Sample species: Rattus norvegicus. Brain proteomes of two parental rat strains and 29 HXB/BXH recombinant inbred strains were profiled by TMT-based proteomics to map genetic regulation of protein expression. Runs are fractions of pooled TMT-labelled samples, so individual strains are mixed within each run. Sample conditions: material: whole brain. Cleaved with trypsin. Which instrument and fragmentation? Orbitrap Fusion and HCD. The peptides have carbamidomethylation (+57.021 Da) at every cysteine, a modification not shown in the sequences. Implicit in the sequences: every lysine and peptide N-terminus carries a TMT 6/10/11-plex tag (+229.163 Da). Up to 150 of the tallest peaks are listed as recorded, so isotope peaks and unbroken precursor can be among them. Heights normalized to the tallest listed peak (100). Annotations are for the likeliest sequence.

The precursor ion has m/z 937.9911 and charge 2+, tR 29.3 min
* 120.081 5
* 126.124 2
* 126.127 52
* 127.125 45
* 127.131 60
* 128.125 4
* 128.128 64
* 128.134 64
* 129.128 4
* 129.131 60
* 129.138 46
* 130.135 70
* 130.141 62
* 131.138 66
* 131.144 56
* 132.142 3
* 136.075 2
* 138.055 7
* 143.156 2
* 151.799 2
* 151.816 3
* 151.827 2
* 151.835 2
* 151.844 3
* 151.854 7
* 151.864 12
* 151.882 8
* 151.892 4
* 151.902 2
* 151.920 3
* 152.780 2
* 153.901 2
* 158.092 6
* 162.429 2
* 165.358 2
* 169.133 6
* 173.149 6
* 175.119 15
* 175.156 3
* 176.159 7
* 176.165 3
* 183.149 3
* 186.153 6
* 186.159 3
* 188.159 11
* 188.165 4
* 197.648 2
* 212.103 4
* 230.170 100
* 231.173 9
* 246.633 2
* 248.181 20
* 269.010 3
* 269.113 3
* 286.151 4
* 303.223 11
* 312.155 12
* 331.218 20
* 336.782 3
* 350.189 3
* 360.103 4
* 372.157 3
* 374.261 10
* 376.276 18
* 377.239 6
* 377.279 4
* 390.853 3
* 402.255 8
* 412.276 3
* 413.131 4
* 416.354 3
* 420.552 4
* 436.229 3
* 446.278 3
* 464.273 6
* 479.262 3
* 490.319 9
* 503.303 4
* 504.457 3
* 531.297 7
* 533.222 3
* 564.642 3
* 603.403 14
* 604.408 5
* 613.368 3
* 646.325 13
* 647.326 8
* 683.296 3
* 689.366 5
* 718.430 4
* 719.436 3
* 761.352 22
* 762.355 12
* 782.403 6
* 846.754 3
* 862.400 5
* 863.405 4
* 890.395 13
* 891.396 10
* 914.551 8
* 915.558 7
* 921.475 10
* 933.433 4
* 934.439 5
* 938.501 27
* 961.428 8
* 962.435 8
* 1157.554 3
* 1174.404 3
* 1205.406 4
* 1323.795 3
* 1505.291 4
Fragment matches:
| m/z | ion |
|---|---|
| 376.276 | y1 +K |
| 490.319 | y2 +N |
| 603.403 | y3 +L |
| 718.430 | y4 +D |
| 914.551 | y6 +PV |
| 331.218 | b1 +T |
| 402.255 | b2 +A |
| 531.297 | b3 +E |
| 646.325 | b4 +D |
| 761.352 | b5 +D |
| 890.395 | b6 +E |
| 961.428 | b7 +A |
| 1157.554 | b9 +PV |
| 303.223 | a1 |
| 374.261 | a2 |
| 503.303 | a3 |
| 862.400 | a6 |
| 933.433 | a7 |
| 312.155 | internal-PVD |
| 360.103 | internal-EDD |
| 230.170 | tag ion |
| 126.124 | tag reporter |
| 126.127 | tag reporter |
| 127.125 | tag reporter |
| 127.131 | tag reporter |
| 128.125 | tag reporter |
| 128.128 | tag reporter |
| 128.134 | tag reporter |
| 129.128 | tag reporter |
| 129.131 | tag reporter |
| 129.138 | tag reporter |
| 130.135 | tag reporter |
| 130.141 | tag reporter |
| 131.138 | tag reporter |
| 131.144 | tag reporter |
| 132.142 | tag reporter isotope |
| 231.173 | tag ion isotope |
| 377.279 | y1 isotope |
| 604.408 | y3 isotope |
| 647.326 | b4 isotope |
| 719.436 | y4 isotope |
| 762.355 | b5 isotope |
| 863.405 | a6 isotope |
| 891.396 | b6 isotope |
| 915.558 | y6 isotope |
| 934.439 | a7 isotope |
| 962.435 | b7 isotope |
Possible sequences:
1) TAEDDEAPVDLNK, high
Mods: only the fixed ones | Molecular formula: C74[13C]8H133N17[15N]2O30 | Monoisotopic mass: 1873.9675 Da | Precursor error: +0.1 ppm | Share of listed intensity explained: 77% | Cleavages seen: 11 of 12 | From protein: Phosphatidylinositol 4-phosphate 3-kinase C2 domain-containing subunit alpha (Pik3c2a, D3ZTF6) | Position in protein: 522-534 | Protein's organism: Rattus norvegicus | Neutral mass: 1873.968 Da